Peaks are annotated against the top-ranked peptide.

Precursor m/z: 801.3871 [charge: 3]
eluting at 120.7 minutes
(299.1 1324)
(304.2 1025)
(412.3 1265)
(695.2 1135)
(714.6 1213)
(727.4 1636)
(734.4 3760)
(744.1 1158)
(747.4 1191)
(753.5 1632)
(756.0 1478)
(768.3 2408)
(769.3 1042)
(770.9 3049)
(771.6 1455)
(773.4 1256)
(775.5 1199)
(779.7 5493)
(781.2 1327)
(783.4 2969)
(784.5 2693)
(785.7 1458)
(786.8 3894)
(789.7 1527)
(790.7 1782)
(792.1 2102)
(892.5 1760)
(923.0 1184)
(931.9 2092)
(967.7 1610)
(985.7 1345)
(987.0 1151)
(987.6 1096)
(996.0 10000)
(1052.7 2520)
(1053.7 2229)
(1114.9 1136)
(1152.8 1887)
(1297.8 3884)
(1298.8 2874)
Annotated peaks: 734.4 (y6), 892.5 (y8), 753.5 (y13^2), 931.9 (y16^2), 967.7 (y17^2), 996.0 (y18^2), 1052.7 (y19^2), 299.1 (b3), 412.3 (b4), 768.3 (b8), 1152.8 (b11), 756.0 (b14^2), 923.0 (y16-H2O^2), 987.0 (y18-H2O^2), 790.7 (b15-H2O^2), 769.3 (b8+i)
Sequence: [Carbamyl]-LAALGADIERVNDESASEQENK [toss-up]
Measured neutral mass: 2401.139 Da

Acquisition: The sample comes from Bacillus subtilis subsp. subtilis str. 168. Sample conditions: strain: 168 trp+; material: cells; extract: Lys-C digest; method: LTQ Orbitrap Elite, CID. Peptides were fragmented with CID. The fragment scans are low resolution (about ±0.5 m/z).